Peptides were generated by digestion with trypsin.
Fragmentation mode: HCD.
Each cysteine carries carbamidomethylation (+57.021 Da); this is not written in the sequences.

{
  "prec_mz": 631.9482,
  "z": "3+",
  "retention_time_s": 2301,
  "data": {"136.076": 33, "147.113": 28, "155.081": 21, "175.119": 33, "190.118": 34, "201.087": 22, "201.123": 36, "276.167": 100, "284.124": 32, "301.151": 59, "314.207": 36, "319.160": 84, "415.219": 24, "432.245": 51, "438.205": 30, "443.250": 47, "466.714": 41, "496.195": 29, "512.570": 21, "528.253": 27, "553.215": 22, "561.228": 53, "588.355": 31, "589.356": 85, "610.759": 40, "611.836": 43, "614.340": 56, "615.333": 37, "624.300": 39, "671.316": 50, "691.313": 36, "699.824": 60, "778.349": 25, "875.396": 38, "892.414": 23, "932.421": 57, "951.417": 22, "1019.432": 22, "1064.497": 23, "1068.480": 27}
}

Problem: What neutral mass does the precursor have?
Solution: 1892.823 Da, obtained as 3 × (m/z − 1.00728).

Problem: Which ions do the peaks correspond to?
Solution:
| m/z | ion |
|---|---|
| 175.119 | y1 +R |
| 276.167 | y2 +T |
| 528.253 | y4 +HD |
| 691.313 | y5 +Y |
| 778.349 | y6 +S |
| 875.396 | y7 +P |
| 438.205 | y7++ |
| 932.421 | y8 +G |
| 466.714 | y8++ |
| 671.316 | y12++ |
| 699.824 | y13++ +G |
| 512.570 | y14+++ +H |
| 496.195 | b3 +(+43.01)-EWH |
| 553.215 | b4 +G |
| 1019.432 | b9 |
| 136.076 | imm(Y) |

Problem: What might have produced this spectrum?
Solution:
- (+43.01)-EWHGPPSQGPSYHDTR	very strong